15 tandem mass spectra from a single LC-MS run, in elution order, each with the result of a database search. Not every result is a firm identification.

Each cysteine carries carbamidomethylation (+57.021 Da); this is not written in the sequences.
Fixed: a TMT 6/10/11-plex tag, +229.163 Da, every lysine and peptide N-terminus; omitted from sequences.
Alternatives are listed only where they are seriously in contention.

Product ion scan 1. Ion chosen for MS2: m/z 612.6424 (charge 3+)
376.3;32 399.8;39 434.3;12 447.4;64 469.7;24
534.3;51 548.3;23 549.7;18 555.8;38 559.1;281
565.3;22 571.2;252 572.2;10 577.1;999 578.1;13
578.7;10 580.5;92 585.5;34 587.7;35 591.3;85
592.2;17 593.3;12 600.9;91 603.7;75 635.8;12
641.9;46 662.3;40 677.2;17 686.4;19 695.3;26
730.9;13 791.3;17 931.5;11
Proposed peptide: IHM[+31.9898]GNCAENTAK (very weak, 35%)
Annotation: 447.4 is y2, 662.3 is y4, 587.7 is b8 2+, 376.3 is y1, 695.3 is b10 2+, 548.3 is y3

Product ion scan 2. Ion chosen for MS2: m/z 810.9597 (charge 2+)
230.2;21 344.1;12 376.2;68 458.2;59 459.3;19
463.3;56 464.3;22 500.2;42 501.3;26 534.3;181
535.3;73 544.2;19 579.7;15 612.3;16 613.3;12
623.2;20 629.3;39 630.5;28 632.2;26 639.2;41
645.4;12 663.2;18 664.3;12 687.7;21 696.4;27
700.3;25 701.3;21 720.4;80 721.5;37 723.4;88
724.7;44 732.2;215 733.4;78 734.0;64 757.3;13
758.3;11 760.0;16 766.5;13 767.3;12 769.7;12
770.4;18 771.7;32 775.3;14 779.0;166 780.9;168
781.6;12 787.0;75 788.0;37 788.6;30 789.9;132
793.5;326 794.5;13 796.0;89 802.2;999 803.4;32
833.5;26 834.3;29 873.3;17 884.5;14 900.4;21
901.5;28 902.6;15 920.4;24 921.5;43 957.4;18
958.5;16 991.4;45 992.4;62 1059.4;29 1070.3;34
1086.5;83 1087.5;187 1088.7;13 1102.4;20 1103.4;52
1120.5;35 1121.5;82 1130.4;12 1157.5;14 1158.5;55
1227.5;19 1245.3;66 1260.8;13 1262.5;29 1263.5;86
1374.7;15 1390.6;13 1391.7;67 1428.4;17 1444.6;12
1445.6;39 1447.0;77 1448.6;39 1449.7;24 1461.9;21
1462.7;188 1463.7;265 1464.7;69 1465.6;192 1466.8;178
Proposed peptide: NREASLGEASK at M+1 (strong, 90%); alternatively N[+0.9840]REASLGEASK (very weak, 10%)
A deamidated peptide is hard to tell from a heavier isotope of the unmodified one.
Annotation under the best match: 802.2 is precursor-NH3 2+, 534.3 is y3, 1086.5 is b8, 720.4 is y5, 535.3 is y3 isotope, 376.2 is y1, 463.3 is y2, 1103.4 is y9-NH3, 991.4 is y8, 500.2 is b2, 629.3 is b3, 721.5 is y5 isotope, 1120.5 is y9, 833.5 is y6, 700.3 is b4, 920.4 is y7, 464.3 is y2 isotope, 900.4 is b6, 1102.4 is y9-H2O, 957.4 is b7, 1157.5 is b9

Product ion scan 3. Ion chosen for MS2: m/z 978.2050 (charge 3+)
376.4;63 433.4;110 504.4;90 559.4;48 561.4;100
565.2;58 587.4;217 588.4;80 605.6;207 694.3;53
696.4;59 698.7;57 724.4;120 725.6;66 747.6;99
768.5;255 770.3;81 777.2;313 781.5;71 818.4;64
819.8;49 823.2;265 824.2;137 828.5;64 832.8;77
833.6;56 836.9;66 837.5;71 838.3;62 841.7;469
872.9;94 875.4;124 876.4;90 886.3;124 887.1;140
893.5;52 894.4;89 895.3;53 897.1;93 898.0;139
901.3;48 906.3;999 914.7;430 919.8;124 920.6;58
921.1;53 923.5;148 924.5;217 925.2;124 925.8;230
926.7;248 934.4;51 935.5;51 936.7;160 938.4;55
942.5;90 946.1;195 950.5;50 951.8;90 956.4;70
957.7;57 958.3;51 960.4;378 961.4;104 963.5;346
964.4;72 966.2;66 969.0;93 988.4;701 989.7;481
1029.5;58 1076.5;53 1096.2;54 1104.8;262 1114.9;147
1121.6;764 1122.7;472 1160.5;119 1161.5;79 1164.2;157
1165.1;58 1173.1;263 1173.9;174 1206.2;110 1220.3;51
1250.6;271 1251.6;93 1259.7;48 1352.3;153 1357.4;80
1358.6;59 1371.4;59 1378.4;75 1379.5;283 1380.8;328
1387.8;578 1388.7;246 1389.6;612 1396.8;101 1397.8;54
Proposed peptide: KHGGPADEERHVGDLGNVTAGK at M+1 (very strong, 99%)
Annotation: 906.3 is y15 2+, 1121.6 is b7, 988.4 is y8, 1122.7 is b7 isotope, 841.7 is y14 2+, 914.7 is b13 2+, 963.5 is y16 2+, 777.2 is y13 2+, 1379.5 is b9, 1250.6 is b8, 1173.1 is y21 2+, 1104.8 is y20 2+, 587.4 is b1, 1164.2 is b18 2+ or y21-H2O 2+, 1114.9 is b17 2+, 886.3 is b12 2+, 875.4 is y7, 724.4 is b2, 1160.5 is y10, 433.4 is y2, 1396.8 is y12, 561.4 is b7 2+ or y14 3+, 1251.6 is b8 isotope, 876.4 is y7 isotope, 504.4 is y3, 1161.5 is y10 isotope, 781.5 is b3, 836.9 is b11 2+, 725.6 is b2 isotope, 818.4 is y6, 376.4 is y1, 696.4 is a2, 1397.8 is y12 isotope, 1259.7 is y11, 559.4 is a1

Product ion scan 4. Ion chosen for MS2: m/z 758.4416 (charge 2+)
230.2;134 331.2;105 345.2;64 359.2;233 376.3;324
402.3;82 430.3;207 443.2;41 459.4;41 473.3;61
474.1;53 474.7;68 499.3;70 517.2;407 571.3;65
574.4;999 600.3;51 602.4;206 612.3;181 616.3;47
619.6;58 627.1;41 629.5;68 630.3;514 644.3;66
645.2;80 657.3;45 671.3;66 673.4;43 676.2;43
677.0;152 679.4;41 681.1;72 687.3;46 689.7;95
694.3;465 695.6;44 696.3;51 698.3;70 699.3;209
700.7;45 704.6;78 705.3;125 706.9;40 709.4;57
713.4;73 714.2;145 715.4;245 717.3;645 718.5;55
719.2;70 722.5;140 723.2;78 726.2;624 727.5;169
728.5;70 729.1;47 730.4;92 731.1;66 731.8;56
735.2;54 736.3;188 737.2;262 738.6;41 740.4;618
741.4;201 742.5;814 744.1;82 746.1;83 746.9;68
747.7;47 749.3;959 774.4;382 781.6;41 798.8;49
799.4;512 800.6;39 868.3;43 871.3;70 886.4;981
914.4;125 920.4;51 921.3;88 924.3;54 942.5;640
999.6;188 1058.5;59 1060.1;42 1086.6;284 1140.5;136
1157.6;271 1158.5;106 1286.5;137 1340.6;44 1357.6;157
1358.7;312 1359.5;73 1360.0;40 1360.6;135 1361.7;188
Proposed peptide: Q[+0.9840]ASISGPAPTK (very strong, 99%)
Annotation: 574.4 is y3, 886.4 is y7, 749.3 is precursor-H2O 2+, 742.5 is y5, 717.3 is b5, 942.5 is b8, 630.3 is b4, 799.4 is y6, 517.2 is b3, 774.4 is b6, 376.3 is y1, 1086.6 is y9, 1157.6 is y10, 359.2 is b1, 699.3 is b5-H2O, 430.3 is b2, 602.4 is a4, 999.6 is y8, 612.3 is b4-H2O, 1158.5 is y10 isotope, 331.2 is a1, 402.3 is a2, 499.3 is b3-H2O, 718.5 is b5 isotope, 459.4 is y2-H2O, 800.6 is y6 isotope

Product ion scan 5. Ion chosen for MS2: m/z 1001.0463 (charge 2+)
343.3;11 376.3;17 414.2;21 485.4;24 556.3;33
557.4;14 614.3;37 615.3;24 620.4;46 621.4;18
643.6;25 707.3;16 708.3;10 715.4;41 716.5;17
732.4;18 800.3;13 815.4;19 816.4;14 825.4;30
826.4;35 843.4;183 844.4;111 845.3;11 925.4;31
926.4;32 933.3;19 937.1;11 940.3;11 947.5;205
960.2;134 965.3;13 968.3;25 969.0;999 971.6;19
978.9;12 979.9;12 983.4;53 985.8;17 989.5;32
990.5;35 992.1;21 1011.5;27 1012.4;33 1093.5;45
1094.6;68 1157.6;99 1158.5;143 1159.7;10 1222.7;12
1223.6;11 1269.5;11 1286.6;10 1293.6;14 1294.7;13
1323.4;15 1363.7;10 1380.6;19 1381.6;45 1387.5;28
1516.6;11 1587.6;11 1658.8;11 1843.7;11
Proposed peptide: LAAETQPAPN[+0.9840]ASPM[+15.9949]K (strong, 85%)
Annotation: 843.4 is b6, 1158.5 is y9, 844.4 is b6 isotope, 620.4 is y3, 1381.6 is b12, 715.4 is b5, 614.3 is b4, 990.5 is y7, 826.4 is b6-NH3, 825.4 is b6-H2O, 1011.5 is b8, 643.6 is y10 2+, 485.4 is b3, 414.2 is b2, 992.1 is precursor-H2O 2+, 621.4 is y3 isotope, 716.5 is b5 isotope, 1159.7 is y9 isotope

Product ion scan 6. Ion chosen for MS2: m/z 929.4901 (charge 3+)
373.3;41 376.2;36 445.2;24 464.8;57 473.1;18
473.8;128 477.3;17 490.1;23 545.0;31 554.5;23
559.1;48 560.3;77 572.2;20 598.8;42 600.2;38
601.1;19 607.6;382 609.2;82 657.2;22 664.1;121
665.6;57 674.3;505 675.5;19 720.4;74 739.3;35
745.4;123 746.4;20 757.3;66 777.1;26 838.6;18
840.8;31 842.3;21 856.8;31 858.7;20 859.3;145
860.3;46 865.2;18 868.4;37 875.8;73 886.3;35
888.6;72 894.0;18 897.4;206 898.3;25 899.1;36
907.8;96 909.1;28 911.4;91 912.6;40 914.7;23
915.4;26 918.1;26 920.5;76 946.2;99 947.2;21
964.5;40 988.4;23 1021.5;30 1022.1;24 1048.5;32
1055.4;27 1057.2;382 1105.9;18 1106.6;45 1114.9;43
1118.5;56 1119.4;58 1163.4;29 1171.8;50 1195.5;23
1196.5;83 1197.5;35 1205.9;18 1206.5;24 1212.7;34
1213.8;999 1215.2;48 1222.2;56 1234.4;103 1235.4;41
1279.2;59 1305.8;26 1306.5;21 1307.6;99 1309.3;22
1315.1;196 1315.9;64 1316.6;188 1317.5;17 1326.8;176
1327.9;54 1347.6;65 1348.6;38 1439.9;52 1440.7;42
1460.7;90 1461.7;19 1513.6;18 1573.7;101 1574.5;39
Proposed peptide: NTNDANSCQIIIPQNQVN[+0.9840]RK (moderate, 70%); alternatively NTNDANSCQIIIPQNQ[+0.9840]VNRK (very weak, 15%); alternatively NTNDANSCQIIIPQN[+0.9840]QVNRK (very weak, 10%)
Too few site-determining ions to place the modification firmly.
Annotation under the best match: 1213.8 is y8, 674.3 is b4 or b10 2+, 1057.2 is y16 2+, 607.6 is y8 2+, 1326.8 is y9, 859.3 is b6, 473.8 is b7 2+, 745.4 is b5, 664.1 is y9 2+, 1234.4 is b9, 1573.7 is b12, 946.2 is b7, 1460.7 is b11, 1196.5 is y8-NH3, 720.4 is y10 2+, 1347.6 is b10, 1222.2 is y19 2+, 1327.9 is y9 isotope, 1439.9 is y10, 1171.8 is y18 2+, 860.3 is b6 isotope, 1106.6 is b8, 1440.7 is y10 isotope, 1235.4 is b9 isotope, 1574.5 is b12 isotope, 1348.6 is b10 isotope, 376.2 is y1, 1197.5 is y8-NH3 isotope, 777.1 is y11 2+, 445.2 is b2, 988.4 is y6, 947.2 is b7 isotope, 842.3 is b6-NH3, 1461.7 is b11 isotope

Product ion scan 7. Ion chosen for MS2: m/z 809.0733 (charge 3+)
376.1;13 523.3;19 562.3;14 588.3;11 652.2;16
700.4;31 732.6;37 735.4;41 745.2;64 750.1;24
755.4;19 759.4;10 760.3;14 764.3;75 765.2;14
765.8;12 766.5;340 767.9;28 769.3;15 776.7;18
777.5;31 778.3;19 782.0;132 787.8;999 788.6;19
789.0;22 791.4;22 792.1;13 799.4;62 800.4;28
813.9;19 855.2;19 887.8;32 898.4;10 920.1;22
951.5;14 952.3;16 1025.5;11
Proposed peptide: KMEMEM[+31.9898]EQVFEM[+15.9949]K (very weak, 30%); alternatively KM[+31.9898]EMEMEQVFEM[+15.9949]K (very weak, 30%); alternatively KMEM[+31.9898]EMEQVFEM[+15.9949]K (very weak, 30%)
Too few site-determining ions to place the modification firmly.
Annotation under the best match: 764.3 is b8 2+, 799.4 is y4, 887.8 is b10 2+, 800.4 is y4 isotope, 920.1 is y12 2+

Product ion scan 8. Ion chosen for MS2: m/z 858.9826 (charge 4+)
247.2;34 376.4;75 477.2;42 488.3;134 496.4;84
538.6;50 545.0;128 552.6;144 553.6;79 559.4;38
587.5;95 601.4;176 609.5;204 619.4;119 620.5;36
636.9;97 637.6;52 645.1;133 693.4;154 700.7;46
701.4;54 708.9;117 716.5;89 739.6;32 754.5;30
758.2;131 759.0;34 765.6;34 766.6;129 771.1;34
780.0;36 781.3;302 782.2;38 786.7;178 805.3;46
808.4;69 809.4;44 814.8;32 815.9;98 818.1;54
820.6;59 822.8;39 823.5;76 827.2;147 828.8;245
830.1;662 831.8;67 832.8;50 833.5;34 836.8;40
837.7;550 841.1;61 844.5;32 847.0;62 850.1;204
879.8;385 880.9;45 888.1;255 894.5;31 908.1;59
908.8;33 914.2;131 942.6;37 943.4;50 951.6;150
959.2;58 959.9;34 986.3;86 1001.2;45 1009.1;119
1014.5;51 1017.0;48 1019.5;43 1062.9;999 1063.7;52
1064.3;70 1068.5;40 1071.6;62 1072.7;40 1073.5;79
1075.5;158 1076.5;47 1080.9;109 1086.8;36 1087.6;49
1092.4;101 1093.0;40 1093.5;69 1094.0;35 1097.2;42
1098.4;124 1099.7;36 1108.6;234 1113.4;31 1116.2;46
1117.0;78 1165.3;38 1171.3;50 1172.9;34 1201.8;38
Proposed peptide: KP[+15.9949]YQLIAQDNEPEKPVADSETK (weak, 55%)
Annotation: 830.1 is y11 2+, 879.8 is y6 or b11-NH3 2+, 888.1 is b11 2+, 1108.6 is y16 2+, 609.5 is b6 2+, 1075.5 is y8, 693.4 is y4, 951.6 is y13 2+, 645.1 is b7 2+, 766.6 is b9 2+, 1009.1 is y14 2+, 708.9 is b8 2+, 587.5 is b1, 496.4 is b4 2+, 376.4 is y1, 808.4 is y5, 1076.5 is y8 isotope, 809.4 is y5 isotope, 477.2 is y2, 1165.3 is y17 2+

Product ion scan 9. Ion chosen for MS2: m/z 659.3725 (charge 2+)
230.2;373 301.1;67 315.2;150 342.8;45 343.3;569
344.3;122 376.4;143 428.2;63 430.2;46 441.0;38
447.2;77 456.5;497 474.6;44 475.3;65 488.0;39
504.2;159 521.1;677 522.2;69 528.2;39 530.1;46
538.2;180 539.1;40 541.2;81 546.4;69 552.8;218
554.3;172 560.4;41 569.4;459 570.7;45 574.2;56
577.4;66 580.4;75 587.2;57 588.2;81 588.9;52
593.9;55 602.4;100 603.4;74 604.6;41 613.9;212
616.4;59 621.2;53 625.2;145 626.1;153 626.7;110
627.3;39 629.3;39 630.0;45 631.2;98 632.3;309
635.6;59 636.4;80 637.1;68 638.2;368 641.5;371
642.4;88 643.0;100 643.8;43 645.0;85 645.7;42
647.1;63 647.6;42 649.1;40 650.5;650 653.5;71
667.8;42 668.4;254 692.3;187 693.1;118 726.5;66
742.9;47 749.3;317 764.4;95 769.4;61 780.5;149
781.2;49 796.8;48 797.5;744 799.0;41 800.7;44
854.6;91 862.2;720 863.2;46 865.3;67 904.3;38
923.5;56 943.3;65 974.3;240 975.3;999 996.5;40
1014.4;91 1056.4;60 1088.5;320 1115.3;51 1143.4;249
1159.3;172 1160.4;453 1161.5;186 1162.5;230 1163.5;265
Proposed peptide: LIIVEGCQ[+0.9840]R (very strong, 99%)
Annotation: 975.3 is y8, 797.5 is b5, 862.2 is y7, 521.1 is y4, 650.5 is precursor-H2O 2+, 343.3 is b1, 456.5 is b2, 569.4 is b3, 749.3 is y6, 668.4 is b4, 1143.4 is b8, 504.2 is y4-NH3, 315.2 is a1, 854.6 is b6, 1014.4 is b7, 541.2 is a3, 447.2 is y3-NH3, 522.2 is y4 isotope, 428.2 is a2, 863.2 is y7 isotope, 996.5 is b7-H2O

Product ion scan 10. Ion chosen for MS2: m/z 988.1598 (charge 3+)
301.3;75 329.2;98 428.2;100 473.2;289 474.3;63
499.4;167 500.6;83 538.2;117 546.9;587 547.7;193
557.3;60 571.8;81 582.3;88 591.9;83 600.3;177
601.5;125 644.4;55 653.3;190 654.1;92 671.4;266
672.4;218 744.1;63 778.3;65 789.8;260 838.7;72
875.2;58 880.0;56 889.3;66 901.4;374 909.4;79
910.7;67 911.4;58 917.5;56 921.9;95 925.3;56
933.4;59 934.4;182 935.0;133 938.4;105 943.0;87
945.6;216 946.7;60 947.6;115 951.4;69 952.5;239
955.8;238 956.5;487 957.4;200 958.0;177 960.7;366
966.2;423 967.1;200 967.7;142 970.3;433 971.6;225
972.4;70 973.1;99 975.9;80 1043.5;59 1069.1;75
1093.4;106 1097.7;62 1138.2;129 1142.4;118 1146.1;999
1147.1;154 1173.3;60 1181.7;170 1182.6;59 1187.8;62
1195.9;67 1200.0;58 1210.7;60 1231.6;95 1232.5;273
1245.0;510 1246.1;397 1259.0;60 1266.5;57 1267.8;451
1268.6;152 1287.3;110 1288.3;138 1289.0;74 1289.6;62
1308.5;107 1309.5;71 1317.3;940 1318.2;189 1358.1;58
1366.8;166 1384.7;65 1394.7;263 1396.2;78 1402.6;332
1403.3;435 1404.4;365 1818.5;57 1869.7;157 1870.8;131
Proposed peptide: VVATAPGCGVIECIPDCTSRDQ[+0.9840]LGR at M+1 (strong, 85%); alternatively VVATAPGCGVIECIPDCTSRDQLGR at M+2 (very weak, 5%)
A deamidated peptide is hard to tell from a heavier isotope of the unmodified one.
Annotation under the best match: 1146.1 is y20 2+, 1317.3 is y24 2+, 1245.0 is b21 2+, 1267.8 is y23 2+, 960.7 is y16 2+, 1232.5 is y22 2+, 671.4 is b5, 1394.7 is b24 2+, 789.8 is y13 2+, 653.3 is y11 2+ or b5-H2O, 600.3 is b4, 1181.7 is y21 2+, 499.4 is b3, 935.0 is b16 2+, 1093.4 is y9, 428.2 is b2, 329.2 is b1, 582.3 is b4-H2O, 301.3 is a1, 1069.1 is y18 2+, 951.4 is y16-H2O 2+, 1097.7 is y19 2+, 933.4 is y8

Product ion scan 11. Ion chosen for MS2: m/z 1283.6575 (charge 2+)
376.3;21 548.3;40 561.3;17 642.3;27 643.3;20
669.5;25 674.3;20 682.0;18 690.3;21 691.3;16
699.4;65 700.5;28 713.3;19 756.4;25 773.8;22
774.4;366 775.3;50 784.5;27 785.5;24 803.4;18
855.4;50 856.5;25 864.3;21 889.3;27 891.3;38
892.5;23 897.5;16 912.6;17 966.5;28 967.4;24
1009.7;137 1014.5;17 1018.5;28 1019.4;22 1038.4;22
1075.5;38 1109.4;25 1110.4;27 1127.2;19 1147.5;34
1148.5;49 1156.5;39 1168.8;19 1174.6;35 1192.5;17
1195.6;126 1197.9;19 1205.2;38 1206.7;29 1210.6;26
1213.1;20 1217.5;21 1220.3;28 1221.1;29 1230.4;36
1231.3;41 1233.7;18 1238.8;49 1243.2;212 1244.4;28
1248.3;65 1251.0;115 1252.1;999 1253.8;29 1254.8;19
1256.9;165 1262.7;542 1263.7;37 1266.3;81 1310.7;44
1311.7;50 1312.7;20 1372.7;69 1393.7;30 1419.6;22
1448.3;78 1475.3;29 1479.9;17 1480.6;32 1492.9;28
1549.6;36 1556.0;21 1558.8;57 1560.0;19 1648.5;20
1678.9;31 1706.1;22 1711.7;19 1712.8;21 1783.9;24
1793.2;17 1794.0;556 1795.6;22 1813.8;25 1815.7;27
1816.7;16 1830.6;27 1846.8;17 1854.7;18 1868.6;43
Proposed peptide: VNAQAAAYEYM[+15.9949]AAYIENAK at M+1 (moderate, 75%); alternatively VNAQAAAYEYM[+15.9949]AAYIEN[+0.9840]AK (very weak, 15%)
A deamidated peptide is hard to tell from a heavier isotope of the unmodified one.
Annotation under the best match: 774.4 is y11 2+, 855.4 is b7, 1310.7 is b10, 1147.5 is b9, 966.5 is y6, 1018.5 is b8, 784.5 is b6, 642.3 is b4, 856.5 is b7 isotope, 756.4 is a6, 1019.4 is b8 isotope, 376.3 is y1, 690.3 is y4

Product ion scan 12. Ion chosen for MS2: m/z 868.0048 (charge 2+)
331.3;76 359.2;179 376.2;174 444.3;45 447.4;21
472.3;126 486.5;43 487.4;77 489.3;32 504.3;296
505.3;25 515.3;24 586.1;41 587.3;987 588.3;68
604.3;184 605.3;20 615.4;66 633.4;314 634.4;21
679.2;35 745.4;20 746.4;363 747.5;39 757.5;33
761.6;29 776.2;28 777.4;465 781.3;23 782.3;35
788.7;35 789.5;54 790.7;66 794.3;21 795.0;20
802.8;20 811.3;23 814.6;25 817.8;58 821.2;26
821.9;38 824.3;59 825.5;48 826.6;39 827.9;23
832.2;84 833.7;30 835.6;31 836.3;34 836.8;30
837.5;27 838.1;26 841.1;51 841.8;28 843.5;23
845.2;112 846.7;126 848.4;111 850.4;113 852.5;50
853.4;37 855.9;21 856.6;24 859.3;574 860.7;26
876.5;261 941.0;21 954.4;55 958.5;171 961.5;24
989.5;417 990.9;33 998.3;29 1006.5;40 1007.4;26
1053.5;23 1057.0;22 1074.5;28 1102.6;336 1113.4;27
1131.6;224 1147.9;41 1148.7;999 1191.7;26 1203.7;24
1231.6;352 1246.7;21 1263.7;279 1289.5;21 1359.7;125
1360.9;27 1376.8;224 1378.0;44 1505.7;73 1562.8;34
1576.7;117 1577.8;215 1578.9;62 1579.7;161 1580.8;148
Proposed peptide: EIDW[+3.9949]VLLEQK (strong, 90%)
Annotation: 1148.7 is y7, 587.3 is b3, 859.3 is precursor-H2O 2+, 777.4 is b4, 989.5 is b6, 746.4 is y4, 1231.6 is b8, 1102.6 is b7, 633.4 is y3, 504.3 is y2, 1263.7 is y8, 876.5 is b5, 1131.6 is y7-NH3, 1376.8 is y9, 359.2 is b1, 376.2 is y1, 958.5 is y6, 472.3 is b2, 1359.7 is b9, 848.4 is a5, 487.4 is y2-NH3, 331.3 is a1, 588.3 is b3 isotope, 615.4 is y3-H2O, 444.3 is a2, 1378.0 is y9 isotope, 747.5 is y4 isotope, 1360.9 is b9 isotope, 505.3 is y2 isotope, 1203.7 is a8, 634.4 is y3 isotope, 1246.7 is y8-NH3

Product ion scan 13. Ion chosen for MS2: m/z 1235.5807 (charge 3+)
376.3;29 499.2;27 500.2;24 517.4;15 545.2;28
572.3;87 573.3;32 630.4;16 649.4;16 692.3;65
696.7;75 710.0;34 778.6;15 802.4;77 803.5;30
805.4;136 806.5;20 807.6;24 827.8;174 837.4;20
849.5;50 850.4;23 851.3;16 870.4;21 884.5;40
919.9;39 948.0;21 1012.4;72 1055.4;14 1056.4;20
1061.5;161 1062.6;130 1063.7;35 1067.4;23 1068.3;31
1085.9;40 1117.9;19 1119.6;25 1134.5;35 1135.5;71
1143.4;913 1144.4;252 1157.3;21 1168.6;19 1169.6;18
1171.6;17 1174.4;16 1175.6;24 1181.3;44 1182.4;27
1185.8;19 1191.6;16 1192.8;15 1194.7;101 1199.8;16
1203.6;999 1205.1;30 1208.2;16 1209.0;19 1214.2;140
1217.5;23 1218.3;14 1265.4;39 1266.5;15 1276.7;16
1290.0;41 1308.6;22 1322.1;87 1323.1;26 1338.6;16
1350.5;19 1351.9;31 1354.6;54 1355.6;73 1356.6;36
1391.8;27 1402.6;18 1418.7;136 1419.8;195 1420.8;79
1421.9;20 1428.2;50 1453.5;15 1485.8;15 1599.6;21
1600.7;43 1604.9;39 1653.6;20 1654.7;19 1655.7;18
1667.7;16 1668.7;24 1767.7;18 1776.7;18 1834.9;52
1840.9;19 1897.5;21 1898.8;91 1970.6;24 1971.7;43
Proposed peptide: YREFYQ[+0.9840]CDFDIAGQFDPM[+15.9949]IPDAECLK at M+1 (strong, 90%)
Annotation: 1143.4 is b16 2+, 827.8 is b10 2+, 1061.5 is y7, 1214.2 is y19 2+, 1418.7 is y10, 1062.6 is y7 isotope, 1322.1 is b19 2+, 1012.4 is b14 2+, 1428.2 is b21 2+, 849.5 is y5, 884.5 is b11 2+, 1085.9 is b15 2+, 919.9 is b12 2+, 710.0 is y10 2+, 1205.1 is y19-H2O 2+, 376.3 is y1, 850.4 is y5 isotope

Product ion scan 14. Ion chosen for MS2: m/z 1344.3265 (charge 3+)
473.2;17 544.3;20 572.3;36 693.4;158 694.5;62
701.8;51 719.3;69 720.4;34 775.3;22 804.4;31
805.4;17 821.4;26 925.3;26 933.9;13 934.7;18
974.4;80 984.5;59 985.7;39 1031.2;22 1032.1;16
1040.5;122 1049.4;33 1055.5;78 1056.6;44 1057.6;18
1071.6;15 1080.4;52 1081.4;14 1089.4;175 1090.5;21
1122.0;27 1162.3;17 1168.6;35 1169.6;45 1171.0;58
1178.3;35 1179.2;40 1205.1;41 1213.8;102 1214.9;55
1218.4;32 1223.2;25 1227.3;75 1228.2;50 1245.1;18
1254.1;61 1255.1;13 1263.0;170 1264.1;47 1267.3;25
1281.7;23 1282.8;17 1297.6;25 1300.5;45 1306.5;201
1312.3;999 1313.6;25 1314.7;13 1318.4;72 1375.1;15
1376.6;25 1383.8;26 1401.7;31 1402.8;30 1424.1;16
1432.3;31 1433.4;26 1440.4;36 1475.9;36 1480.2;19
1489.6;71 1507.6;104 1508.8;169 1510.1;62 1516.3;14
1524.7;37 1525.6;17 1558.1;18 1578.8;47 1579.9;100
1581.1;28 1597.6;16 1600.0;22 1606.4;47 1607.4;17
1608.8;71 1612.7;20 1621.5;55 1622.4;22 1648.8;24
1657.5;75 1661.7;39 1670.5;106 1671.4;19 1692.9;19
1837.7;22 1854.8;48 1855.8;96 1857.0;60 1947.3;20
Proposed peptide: ENVFPGSTTRTFCGT[+79.9663]PDYIAPEIIAYQPYGK (weak, 45%); alternatively ENVFPGSTTRT[+79.9663]FCGTPDYIAPEIIAYQPYGK (very weak, 20%); alternatively ENVFPGS[+79.9663]TTRTFCGTPDYIAPEIIAYQPYGK (very weak, 15%); alternatively ENVFPGST[+79.9663]TRTFCGTPDYIAPEIIAYQPYGK (very weak, 10%)
Too few site-determining ions to place the modification firmly.
Annotation under the best match: 1306.5 is y20 2+, 1089.4 is b17 2+, 1263.0 is b20 2+, 693.4 is y4, 1040.5 is b17-H3PO4 2+, 1507.6 is y11, 1213.8 is b20-H3PO4 2+, 1579.9 is y25 2+, 974.4 is b15-NH3 2+ or b15-H2O 2+, 1055.5 is y7, 719.3 is b4, 694.5 is y4 isotope, 984.5 is y6, 1578.8 is y12, 1056.6 is y7 isotope, 572.3 is b3, 1168.6 is y8, 1178.3 is b19-H3PO4 2+, 720.4 is b4 isotope, 804.4 is y5-NH3, 1432.3 is b23 2+, 1401.7 is b11-H2O, 1402.8 is b11-H2O isotope, 821.4 is y5, 1281.7 is y9, 544.3 is a3, 805.4 is y5-NH3 isotope, 1282.8 is y9 isotope, 473.2 is b2

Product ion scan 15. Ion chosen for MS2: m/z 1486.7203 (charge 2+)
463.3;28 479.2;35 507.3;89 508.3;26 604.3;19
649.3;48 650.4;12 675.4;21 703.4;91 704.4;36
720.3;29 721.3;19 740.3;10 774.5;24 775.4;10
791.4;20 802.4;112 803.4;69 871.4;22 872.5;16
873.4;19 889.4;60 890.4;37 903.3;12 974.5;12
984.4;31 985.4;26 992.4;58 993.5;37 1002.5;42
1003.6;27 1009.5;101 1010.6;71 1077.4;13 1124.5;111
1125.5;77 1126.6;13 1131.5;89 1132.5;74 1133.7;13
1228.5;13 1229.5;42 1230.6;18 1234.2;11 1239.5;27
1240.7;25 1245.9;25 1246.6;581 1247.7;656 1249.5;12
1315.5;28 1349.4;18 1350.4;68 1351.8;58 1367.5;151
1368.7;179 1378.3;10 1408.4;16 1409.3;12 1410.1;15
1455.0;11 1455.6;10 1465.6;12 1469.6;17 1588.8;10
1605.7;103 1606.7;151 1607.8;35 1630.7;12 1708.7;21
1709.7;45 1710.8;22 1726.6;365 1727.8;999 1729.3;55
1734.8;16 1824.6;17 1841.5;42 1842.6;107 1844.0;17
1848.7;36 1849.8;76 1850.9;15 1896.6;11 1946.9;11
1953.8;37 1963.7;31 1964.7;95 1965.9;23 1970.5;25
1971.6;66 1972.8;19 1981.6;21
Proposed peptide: NYPVVSIEDPFDQDDW[+31.9898]AAWSK (strong, 90%)
Annotation: 1246.6 is b9, 1726.6 is y12, 1367.5 is y9, 802.4 is b5, 1124.5 is y7, 1605.7 is b12, 1009.5 is y6, 703.4 is b4, 507.3 is b2, 1131.5 is b8, 1125.5 is y7 isotope, 1132.5 is b8 isotope, 1010.6 is y6 isotope, 803.4 is b5 isotope, 889.4 is b6, 992.4 is y6-NH3, 649.3 is y3, 1709.7 is y12-NH3, 1229.5 is b9-NH3, 1002.5 is b7, 1953.8 is y14-NH3, 993.5 is y6-NH3 isotope, 890.4 is b6 isotope, 1848.7 is b14, 704.4 is b4 isotope, 479.2 is a2, 984.4 is b7-H2O, 1963.7 is b15, 720.3 is y4, 463.3 is y2, 1003.6 is b7 isotope, 1239.5 is y8, 508.3 is b2 isotope, 1240.7 is y8 isotope, 1710.8 is y12-NH3 isotope, 871.4 is b6-H2O, 1708.7 is y12-H2O, 675.4 is a4, 791.4 is y5, 1230.6 is b9-NH3 isotope, 650.4 is y3 isotope

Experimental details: Sample origin: Mus musculus. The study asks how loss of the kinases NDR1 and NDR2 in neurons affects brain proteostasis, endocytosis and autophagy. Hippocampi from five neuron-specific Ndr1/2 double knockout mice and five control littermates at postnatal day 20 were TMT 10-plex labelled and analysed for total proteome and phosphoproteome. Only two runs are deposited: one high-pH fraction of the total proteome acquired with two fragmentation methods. The sample: strain: C57BL/6J background; material: hippocampus; time: postnatal day 20; extract: total proteome (phospho-enrichment flow-through), high-pH reversed-phase fraction; tmt mix: 5 control and 5 Ndr1/2 double knockout hippocampi; fraction: high-pH fraction 4. Enzyme used for proteolysis: trypsin. MS/MS on Orbitrap Eclipse, fragmentation by CID. Expect fragment mass errors of up to 0.5 m/z.